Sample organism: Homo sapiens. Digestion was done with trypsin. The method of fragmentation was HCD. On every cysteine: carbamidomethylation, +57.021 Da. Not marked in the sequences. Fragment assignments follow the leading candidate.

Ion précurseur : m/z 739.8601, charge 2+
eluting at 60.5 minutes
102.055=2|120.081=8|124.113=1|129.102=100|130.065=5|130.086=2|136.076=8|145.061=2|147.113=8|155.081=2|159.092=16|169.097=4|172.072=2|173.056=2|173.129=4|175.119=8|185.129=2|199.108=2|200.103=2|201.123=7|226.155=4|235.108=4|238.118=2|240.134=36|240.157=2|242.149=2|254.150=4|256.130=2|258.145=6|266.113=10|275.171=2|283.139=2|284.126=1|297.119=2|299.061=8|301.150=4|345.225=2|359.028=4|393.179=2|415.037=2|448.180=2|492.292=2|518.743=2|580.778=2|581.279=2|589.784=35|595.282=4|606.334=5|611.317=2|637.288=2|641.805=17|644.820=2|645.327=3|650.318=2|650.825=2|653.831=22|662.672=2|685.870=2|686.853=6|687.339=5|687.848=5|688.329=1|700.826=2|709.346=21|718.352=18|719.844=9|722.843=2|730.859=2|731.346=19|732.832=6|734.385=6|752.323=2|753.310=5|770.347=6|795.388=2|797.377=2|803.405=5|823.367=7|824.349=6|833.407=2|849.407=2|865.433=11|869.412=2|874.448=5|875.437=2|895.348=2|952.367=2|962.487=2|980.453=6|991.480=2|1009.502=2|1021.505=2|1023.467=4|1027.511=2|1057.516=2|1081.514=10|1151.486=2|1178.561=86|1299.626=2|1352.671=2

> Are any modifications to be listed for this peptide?
Yes, the peptide bears carbamylation on the N-terminus.

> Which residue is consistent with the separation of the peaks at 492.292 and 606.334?
gap=114.042; residue=asparagine (N); residue mass=114.043

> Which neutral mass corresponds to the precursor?
1477.706 Da, from (m/z − 1.00728) × 2.

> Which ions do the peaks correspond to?
ion	m/z
y1	175.119
y3	345.225
y4	492.292
y5	606.334
y7	865.433
y8	980.453
y9	1081.514
y10	1178.561
y10 2+	589.784
y11 2+	653.831
b1	173.056
b2	301.150
y10-H2O 2+	580.778
y11-H2O 2+	644.820
b2-H2O	283.139
b2-NH3	284.126
a1	145.061
precursor-NH3 2+	731.346
imm. E	102.055
imm. F	120.081
y10-H2O 2+ iso1	581.279

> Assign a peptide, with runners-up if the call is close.
(carb)-EKPTDMQNFGLR
Conf.: almost certain, 99%

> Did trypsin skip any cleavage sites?
None present.

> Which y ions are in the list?
y1, y3, y4, y5, y7, y8, y9, y10 and y11.